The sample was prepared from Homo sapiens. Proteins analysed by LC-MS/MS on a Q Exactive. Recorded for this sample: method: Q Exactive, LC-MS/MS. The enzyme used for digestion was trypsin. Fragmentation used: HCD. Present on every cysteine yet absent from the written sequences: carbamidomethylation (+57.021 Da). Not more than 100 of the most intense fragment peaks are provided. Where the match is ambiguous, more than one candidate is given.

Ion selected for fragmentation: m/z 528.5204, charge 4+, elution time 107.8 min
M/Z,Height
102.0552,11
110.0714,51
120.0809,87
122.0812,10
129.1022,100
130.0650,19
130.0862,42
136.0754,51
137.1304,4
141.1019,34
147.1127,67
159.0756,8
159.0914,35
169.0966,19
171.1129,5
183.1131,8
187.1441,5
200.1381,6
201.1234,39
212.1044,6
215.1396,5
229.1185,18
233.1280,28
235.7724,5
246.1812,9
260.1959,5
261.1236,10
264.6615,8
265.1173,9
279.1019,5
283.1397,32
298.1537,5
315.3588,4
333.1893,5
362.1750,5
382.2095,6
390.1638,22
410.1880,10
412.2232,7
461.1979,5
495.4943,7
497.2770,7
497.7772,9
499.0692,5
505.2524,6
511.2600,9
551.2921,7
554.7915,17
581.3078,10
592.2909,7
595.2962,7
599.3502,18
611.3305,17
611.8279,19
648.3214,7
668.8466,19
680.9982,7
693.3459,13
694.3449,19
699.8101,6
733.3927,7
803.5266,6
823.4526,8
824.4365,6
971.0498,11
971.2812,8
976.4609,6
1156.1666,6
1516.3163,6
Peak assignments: E immonium 102.06; H immonium 110.07; y1-H2O 129.10; y1-NH3 130.09; Y immonium 136.08; a2 141.10; y1 147.11; W immonium 159.09; b2 169.10; y2 246.18; y5^2 264.66; internal APN 283.14; internal PNAV 382.21; internal PYE 390.16; y8^2 412.22; b4 461.20; y10^2 497.28; y11^2 554.79; y6 599.35; y12^2 611.33; y12^2 13C 611.83; y17^3 648.32; y13^2 668.85; y8 823.45
Sequences that fit: {"APYEWKN[+0.9840]LDGISHAPNAVK": 0.99}
Precursor mass error: +2.0 ppm
From protein: Gamma-glutamyl hydrolase (GGH, Q92820)
Organism: Homo sapiens
Measured neutral mass: 2110.052 Da